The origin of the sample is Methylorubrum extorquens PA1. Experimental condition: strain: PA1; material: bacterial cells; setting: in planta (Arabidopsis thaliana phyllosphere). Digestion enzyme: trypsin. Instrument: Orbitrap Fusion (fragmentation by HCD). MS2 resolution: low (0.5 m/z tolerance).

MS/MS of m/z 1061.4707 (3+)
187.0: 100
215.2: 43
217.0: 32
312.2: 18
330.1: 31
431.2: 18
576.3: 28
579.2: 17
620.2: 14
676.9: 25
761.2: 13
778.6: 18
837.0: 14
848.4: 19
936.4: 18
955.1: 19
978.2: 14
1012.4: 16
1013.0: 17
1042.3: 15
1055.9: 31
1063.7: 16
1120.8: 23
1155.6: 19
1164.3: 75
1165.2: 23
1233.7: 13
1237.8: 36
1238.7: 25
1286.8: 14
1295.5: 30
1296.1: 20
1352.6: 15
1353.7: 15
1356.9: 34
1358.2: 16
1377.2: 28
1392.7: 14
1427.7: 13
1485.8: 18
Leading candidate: TLDTYDFSDTDIC(cam)LMSAGGETSKEWSPR
Confidence: fairly confident
Other contenders: none in contention
Mods: carbamidomethylation on C13 | Formula: C135H204N34O51S2 | Calculated monoisotopic mass: 3181.3856 Da | Mass error: +1.5 ppm | Share of listed intensity explained: 47% | Bond coverage: 10 of 27 | Residues whose order the peaks leave open: T1-L2, D9-T10, I12-A17, G18-R28
Matched peaks:
- a2, 187.0
- b2, 215.2
- b3-H2O, 312.2
- b3, 330.1
- b4, 431.2
- b5-H2O, 576.3
- y17++, 955.1
- y18++, 1012.4
- y20++, 1120.8
- y21++, 1164.3
- y11, 1233.7
- y22++, 1237.8
- y23++, 1295.5